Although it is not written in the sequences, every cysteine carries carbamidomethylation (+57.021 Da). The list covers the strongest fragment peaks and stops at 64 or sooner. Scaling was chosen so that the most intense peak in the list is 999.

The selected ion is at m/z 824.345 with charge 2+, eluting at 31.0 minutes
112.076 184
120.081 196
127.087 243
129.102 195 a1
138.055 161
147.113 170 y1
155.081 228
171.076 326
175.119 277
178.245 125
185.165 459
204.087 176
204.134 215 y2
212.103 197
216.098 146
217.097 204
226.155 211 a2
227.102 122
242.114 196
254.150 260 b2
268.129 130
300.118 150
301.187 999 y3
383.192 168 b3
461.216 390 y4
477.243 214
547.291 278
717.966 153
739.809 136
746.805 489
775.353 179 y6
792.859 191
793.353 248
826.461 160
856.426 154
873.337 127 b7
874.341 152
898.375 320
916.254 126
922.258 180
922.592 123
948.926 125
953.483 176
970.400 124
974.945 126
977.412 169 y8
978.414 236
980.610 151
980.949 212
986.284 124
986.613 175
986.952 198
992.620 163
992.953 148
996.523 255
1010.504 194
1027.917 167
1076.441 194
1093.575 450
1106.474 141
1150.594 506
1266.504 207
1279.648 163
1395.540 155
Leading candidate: K(fo)PECQSDWQCPGK
Match confidence: medium
Competing matches: (fo)-KPECQSDWQCPGK (very low)
Positional isomers that this scan does not fully resolve.
Precursor neutral mass: 1646.675 Da

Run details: This one is from Homo sapiens. Conditions of this sample: material: intervertebral disc; extract: 4M guanidine hydrochloride extract, tryptic peptides; fraction: high pH reversed-phase fraction 2. Digestion: trypsin. The spectra come from Orbitrap Fusion Lumos, and fragmentation was by HCD.